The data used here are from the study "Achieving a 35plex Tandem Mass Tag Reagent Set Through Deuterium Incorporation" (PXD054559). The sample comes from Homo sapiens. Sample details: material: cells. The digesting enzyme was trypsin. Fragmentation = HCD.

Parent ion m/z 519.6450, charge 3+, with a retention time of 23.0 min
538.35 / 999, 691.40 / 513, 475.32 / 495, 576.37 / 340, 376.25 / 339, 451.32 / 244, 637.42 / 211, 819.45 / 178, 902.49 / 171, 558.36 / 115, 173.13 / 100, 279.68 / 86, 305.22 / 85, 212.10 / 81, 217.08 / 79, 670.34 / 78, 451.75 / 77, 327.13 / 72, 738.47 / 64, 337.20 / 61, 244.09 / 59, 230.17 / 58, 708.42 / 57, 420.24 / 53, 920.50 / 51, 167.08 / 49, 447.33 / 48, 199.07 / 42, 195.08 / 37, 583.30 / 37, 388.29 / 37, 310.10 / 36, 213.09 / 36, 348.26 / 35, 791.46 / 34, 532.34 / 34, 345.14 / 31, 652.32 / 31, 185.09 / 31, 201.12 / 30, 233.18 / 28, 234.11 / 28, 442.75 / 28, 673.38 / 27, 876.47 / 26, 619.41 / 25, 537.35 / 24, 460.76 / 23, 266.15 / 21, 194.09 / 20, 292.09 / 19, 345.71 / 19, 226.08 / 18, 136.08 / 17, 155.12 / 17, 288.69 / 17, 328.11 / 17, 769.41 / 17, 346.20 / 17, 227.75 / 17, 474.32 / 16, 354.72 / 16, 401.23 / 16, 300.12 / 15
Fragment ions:
- y1, 451.32
- y2, 538.35
- y3, 637.42
- y4, 738.47
- b1, 376.25
- b2, 475.32
- b3, 576.37
- b4, 691.40
- b5, 819.45
- b6, 920.50
- y3-H2O, 619.41
- b3-H2O, 558.36
- b4-H2O, 673.38
- b6-H2O, 902.49
- a1, 348.26
- a2, 447.33
- a5, 791.46
- VT-CO internal, 173.13
- TD-H2O internal, 199.07
- VT internal, 201.12
- TD internal, 217.08
- DQ internal, 244.09
- TDQ-H2O internal, 327.13
- TDQ internal, 345.14
- whole tag, 305.22
Top candidate: [TMTpro]-AVTDQTVSK[TMTpro], 99%
Mods: a TMTpro tag on the N-terminus and a TMTpro tag on K9
Theoretical neutral mass: 1555.9067 Da
Error: +4.2 ppm
Bond coverage: 8 of 8
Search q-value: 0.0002
Stretches of unproven order: none